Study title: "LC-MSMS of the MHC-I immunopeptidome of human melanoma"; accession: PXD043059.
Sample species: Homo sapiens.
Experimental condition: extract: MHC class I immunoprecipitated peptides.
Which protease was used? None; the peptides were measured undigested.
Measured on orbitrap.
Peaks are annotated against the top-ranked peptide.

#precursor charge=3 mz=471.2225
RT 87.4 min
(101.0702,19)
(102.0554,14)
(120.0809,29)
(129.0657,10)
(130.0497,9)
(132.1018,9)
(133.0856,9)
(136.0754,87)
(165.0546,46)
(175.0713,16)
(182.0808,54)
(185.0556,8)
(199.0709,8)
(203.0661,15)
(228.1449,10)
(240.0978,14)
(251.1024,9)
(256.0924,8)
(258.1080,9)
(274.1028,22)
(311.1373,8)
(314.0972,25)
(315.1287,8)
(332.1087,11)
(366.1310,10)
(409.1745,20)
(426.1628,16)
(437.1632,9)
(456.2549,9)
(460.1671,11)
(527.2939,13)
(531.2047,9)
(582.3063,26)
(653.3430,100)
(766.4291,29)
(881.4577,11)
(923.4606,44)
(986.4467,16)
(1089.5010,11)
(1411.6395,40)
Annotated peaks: 182.0808 = y1 | 582.3063 = y4 | 653.3430 = y5 | 766.4291 = y6 | 881.4577 = y7 | 203.0661 = b2 | 332.1087 = b3 | 460.1671 = b4 | 531.2047 = b5 | 986.4467 = b9 | 185.0556 = b2-H2O | 314.0972 = b3-H2O | 175.0713 = a2 | 228.1449 = AR internal | 240.0978 = EQ-H2O internal | 258.1080 = EQ internal | 315.1287 = QAD internal | 456.2549 = DIAR internal | 101.0702 = Imm-Q | 102.0554 = Imm-E | 136.0754 = Imm-Y
Interpretation: DSEQADIARMLY
Estimated confidence: confident
Formula: C59H94N16O22S
Precursor mass error: +0.5 ppm
Matched intensity: 60%
Cleavages seen: 9 of 11
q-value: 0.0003
From protein: Zinc finger MYND domain-containing protein 11 (ZMYND11, Q15326)
Residues: 234-245
Taxon: Homo sapiens
Neutral mass: 1410.646 Da